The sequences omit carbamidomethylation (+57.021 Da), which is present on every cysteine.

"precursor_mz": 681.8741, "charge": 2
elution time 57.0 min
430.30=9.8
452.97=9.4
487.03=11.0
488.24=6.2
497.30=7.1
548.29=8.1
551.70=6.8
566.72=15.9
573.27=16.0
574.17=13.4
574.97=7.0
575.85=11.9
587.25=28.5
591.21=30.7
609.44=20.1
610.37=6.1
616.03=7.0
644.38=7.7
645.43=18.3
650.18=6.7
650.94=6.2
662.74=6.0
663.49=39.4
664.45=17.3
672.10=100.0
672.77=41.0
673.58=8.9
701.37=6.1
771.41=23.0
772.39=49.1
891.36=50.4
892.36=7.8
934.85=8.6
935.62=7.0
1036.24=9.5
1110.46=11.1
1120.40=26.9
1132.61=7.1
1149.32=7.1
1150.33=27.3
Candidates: {"IVNTYGAFGSVTK[Label:13C(6)]": "99%"}
Precursor mass error: +3.7 ppm | Bonds covered: 5 of 12 | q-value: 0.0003 | Taxon: Mus musculus
Ions assigned: 497.30 = y5, 644.38 = y6 +F, 772.39 = y8 +GA, 1036.24 = y10 +TY, 1150.33 = y11 +N, 575.85 = y11²⁺, 591.21 = b5, 1132.61 = y11-H2O, 566.72 = y11-H2O²⁺, 573.27 = b5-H2O, 701.37 = b7-H2O, 672.77 = precursor-H2O²⁺

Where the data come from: Organism of origin: Mus musculus. The enzyme used for digestion was trypsin. MS/MS acquired on LTQ Orbitrap. Fragment masses are of low resolution, good to about 0.5 m/z.